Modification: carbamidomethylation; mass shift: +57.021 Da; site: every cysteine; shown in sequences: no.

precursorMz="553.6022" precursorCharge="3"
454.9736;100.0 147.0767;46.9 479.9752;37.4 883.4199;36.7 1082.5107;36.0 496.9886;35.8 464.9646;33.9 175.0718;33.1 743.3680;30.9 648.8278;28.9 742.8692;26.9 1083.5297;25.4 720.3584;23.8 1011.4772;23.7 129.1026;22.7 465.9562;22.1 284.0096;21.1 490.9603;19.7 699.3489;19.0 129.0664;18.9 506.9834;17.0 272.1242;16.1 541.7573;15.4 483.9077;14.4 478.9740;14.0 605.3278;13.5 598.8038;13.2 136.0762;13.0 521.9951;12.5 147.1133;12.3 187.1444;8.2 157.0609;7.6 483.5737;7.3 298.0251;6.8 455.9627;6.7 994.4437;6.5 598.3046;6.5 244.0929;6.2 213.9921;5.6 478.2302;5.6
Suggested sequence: SSSTTLAQYDNESKK
Conf.: high, 99%
Runners-up: -
PTMs: none | Formula: C68H111N19O29 | Calculated monoisotopic mass: 1657.7795 Da | Precursor error: +3.2 ppm | Cleavages seen: 10 of 14 | Order not shown by the fragments: N11-K14
Peaks accounted for: [(129.10, "y1-H2O"), (136.08, "immonium Y"), (147.08, "a2"), (147.11, "y1"), (157.06, "b2-H2O"), (175.07, "b2"), (244.09, "b3-H2O"), (541.76, "y9^2"), (598.30, "y10^2"), (605.33, "y5"), (648.83, "y11^2"), (699.35, "y12^2"), (720.36, "y6"), (742.87, "y13^2"), (743.37, "y13^2 13C"), (883.42, "y7"), (994.44, "y8-NH3"), (1011.48, "y8"), (1082.51, "y9")]

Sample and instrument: Derived from Homo sapiens. The spectra were recorded with HCD fragmentation.